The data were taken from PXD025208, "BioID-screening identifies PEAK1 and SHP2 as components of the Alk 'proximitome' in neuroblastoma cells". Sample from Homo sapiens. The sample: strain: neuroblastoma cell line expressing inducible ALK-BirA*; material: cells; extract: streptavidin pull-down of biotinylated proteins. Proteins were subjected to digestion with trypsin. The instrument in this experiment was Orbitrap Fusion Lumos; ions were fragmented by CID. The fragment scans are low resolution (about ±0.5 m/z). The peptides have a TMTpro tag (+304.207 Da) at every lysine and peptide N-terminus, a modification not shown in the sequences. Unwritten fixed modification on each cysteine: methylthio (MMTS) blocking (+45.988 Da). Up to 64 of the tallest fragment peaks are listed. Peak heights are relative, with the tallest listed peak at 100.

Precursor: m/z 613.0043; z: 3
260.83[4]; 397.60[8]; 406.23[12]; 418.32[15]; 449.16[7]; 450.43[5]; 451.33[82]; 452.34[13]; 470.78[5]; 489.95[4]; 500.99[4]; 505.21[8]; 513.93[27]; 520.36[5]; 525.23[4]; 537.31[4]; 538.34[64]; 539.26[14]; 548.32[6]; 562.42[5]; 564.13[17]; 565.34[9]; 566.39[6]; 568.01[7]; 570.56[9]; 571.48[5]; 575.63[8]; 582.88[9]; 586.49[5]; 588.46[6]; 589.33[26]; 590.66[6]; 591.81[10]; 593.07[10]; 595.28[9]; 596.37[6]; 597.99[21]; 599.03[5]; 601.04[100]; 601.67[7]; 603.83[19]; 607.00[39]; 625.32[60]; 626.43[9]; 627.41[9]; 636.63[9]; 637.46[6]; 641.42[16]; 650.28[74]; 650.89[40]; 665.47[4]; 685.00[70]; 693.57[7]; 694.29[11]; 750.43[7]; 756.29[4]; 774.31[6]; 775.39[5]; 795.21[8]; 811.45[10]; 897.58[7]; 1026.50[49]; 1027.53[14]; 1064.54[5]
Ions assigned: y1 +K 451.33, y2 +S 538.34, y3 +S 625.32, y4 +W 811.45, y4++ 406.23, y5++ +E 470.78, b1 +L 418.32, b5 750.43, b6 +F 897.58, b7 +E 1026.50, b7++ 513.93, b9++ +WS 650.28, b10++ +S 694.29, y2-H2O 520.36, b8-H2O++ 597.99, b9-H2O++ 641.42, b10-H2O++ 685.00, y1 M+1 452.34, y2 M+1 539.26, y3 M+1 626.43, b7 M+1 1027.53
Proposed sequence: LSTSGFEWSSK (confident)
Monoisotopic mass: 1835.9915 Da; Error: -0.2 ppm; Matched intensity: 55%; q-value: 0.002; Protein match: Protein AHNAK2 (AHNAK2, Q8IVF2); Taxon: Homo sapiens